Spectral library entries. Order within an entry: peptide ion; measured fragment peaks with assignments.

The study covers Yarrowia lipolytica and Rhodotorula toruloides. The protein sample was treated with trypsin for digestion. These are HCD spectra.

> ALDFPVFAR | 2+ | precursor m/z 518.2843
[
'120.080','61' (imm(F))
'157.133','506' (a2+)
'169.133','14' (internal PV-CO)
'175.118','39' (y1+)
'178.316','15'
'185.128','239' (b2+)
'197.128','15' (internal PV)
'228.170','15'
'229.118','28' (internal LD)
'233.164','14'
'235.107','72' (internal DF-CO)
'246.155','16' (y2+)
'263.103','13' (internal DF)
'287.174','16'
'288.203','13'
'295.176','117' (y5++)
'300.155','472' (b3+)
'359.240','34'
'368.710','75' (y6++)
'375.128','11'
'376.191','17'
'393.224','43' (y3+)
'402.202','13'
'404.183','12'
'419.161','12'
'419.229','86' (a4+)
'447.225','25' (b4+)
'472.323','22'
'490.233','13'
'492.293','57' (y4+)
'572.317','17' (y5-NH3+)
'583.354','13'
'589.346','999' (y5+)
'715.411','16'
'736.414','368' (y6+)
'774.447','32'
'833.426','26' (y7-H2O+)
'834.417','12' (y7-NH3+)
'851.441','898' (y7+)
'964.535','11'
]
Chance of being right: 99%

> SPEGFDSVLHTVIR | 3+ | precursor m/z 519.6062
[
'110.070','71' (imm(H))
'120.080','72' (imm(F))
'148.220','40'
'157.096','305' (a2+)
'167.080','17' (b2-H2O+)
'175.118','57' (y1+)
'177.101','26'
'185.091','245' (b2+)
'187.070','21' (internal EG)
'199.107','52' (internal PE-CO)
'227.102','72' (internal PE)
'258.106','28'
'284.122','24' (internal PEG)
'288.202','29' (y2+)
'296.123','50' (b3-H2O+)
'304.186','50' (y5-H2O++)
'313.191','151' (y5++)
'314.133','107' (b3+)
'360.728','31' (y6-H2O++)
'369.734','77' (y6++)
'387.270','57' (y3+)
'404.180','20'
'407.156','19' (internal GFDS)
'419.268','37' (y7++)
'453.778','17' (y8-H2O++)
'462.783','156' (y8++)
'463.171','183'
'484.592','142'
'488.318','253' (y4+)
'490.596','999' (y13+++)
'491.732','17'
'507.599','21'
'511.204','33'
'511.292','25' (y9-H2O++)
'513.602','146' (precursor-H2O+++)
'535.251','21' (b10++)
'546.219','41' (internal PEGFD)
'569.402','83'
'584.826','19' (y10-H2O++)
'593.832','155' (y10++)
'607.367','23' (y5-H2O+)
'613.336','70' (y11-H2O++)
'622.342','732' (y11++)
'625.377','320' (y5+)
'633.249','47' (b6+)
'668.470','53'
'668.851','43'
'677.858','300' (y12-H2O++)
'686.864','578' (y12++)
'702.274','17' (b7-H2O+)
'714.310','19'
'720.282','22' (b7+)
'735.390','68' (y13++)
'738.460','227' (y6+)
'781.554','37'
'795.327','17'
'801.338','30' (b8-H2O+)
'812.381','24'
'819.346','24' (b8+)
'837.522','42' (y7+)
'885.410','18'
'924.553','54' (y8+)
'925.489','27'
'1039.588','67' (y9+)
]
Chance of being right: 99%

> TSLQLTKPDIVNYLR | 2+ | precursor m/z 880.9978
[
'126.130','19'
'129.101','71'
'138.995','18'
'147.505','18'
'148.206','36'
'148.216','108'
'148.228','62'
'148.237','36'
'155.604','21'
'166.148','21'
'171.393','22'
'175.118','52' (y1+)
'178.313','32'
'178.328','23'
'189.086','35' (b2+)
'230.149','41' (internal TK)
'242.148','105' (internal LQ)
'254.311','24'
'284.159','117' (b3-H2O+)
'294.187','23'
'302.171','41' (b3+)
'319.196','48'
'329.180','35' (internal SLQ)
'385.202','28'
'430.229','146' (b4+)
'515.321','28' (a5+)
'525.304','37' (b5-H2O+)
'543.314','71' (b5+)
'626.347','43' (b6-H2O+)
'644.360','63' (b6+)
'666.385','24' (y11++)
'721.412','51' (y12-H2O++)
'721.899','53' (y12-NH3++)
'730.414','60' (y12++)
'777.462','177' (y6+)
'786.957','108' (y13++)
'830.473','40' (y14++)
'858.979','55'
'871.992','102' (precursor-H2O++)
'984.531','31' (b9+)
'989.540','999' (y8+)
'1066.292','25'
'1117.636','316' (y9+)
'1171.076','28'
'1218.682','502' (y10+)
'1331.764','214' (y11+)
'1459.842','43'
'1586.228','29'
]
Chance of being right: 99%

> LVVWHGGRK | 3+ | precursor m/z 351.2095
[
'110.070','353' (imm(H))
'120.080','26'
'127.086','273'
'129.101','67' (y1-H2O+)
'130.064','71'
'132.080','59'
'136.075','249'
'159.090','393' (imm(W))
'170.060','36'
'171.148','248' (internal VV-CO)
'175.118','69'
'178.319','46'
'183.148','29'
'185.164','699' (a2+)
'187.085','80'
'195.087','44' (internal HG)
'199.143','89' (internal VV)
'213.158','105' (b2+)
'213.613','214'
'224.117','47'
'228.929','31'
'249.159','111'
'258.159','198' (internal VW-CO)
'269.148','30' (y5-NH3++)
'271.151','32' (internal GGR)
'273.925','196'
'276.143','27'
'277.626','29'
'277.660','990' (y5++)
'286.154','102' (internal VW)
'288.652','28'
'289.161','225'
'296.149','59' (internal WH-CO)
'298.140','82'
'306.653','74'
'307.117','47'
'324.145','150' (internal WH)
'353.181','61'
'353.678','45'
'356.186','69'
'360.234','31' (y3+)
'362.187','247' (y6-NH3++)
'366.186','32'
'370.700','561' (y6++)
'391.182','25'
'400.229','65' (y4-NH3+)
'405.721','57'
'407.205','25'
'408.208','57' (internal HGGR)
'417.255','727' (y4+)
'420.235','383' (y7++)
'423.213','98' (internal VWH)
'425.213','219'
'426.220','362'
'469.769','207' (y8++)
'537.288','93' (y5-NH3+)
'538.296','122'
'554.315','999' (y5+)
'576.299','36'
'603.359','50'
'612.299','140'
'711.369','39'
'740.393','385' (y6+)
'839.452','26'
]
Chance of being right: 99%